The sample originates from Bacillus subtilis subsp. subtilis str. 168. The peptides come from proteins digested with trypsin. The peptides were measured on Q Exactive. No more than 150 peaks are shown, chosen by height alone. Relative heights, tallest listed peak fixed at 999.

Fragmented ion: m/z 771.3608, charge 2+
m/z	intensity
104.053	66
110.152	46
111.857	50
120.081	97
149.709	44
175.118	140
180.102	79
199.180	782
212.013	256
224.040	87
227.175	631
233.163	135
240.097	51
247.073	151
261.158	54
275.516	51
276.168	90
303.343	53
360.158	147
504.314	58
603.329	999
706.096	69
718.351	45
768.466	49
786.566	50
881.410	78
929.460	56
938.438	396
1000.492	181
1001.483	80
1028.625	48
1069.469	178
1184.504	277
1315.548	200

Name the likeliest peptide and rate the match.
1) ILMDMGYDPMVTR (high, 99%)

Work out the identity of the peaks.
175.118: y1, 276.168: y2, 603.329: y5, 718.351: y6, 881.410: y7, 938.438: y8, 1069.469: y9, 1184.504: y10, 1315.548: y11, 227.175: b2, 199.180: a2, 247.073: internal MD, 360.158: internal LMD, 104.053: imm. M

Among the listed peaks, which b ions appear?
b2.

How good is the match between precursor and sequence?
Expected m/z 771.3617; deviation -1.1 ppm.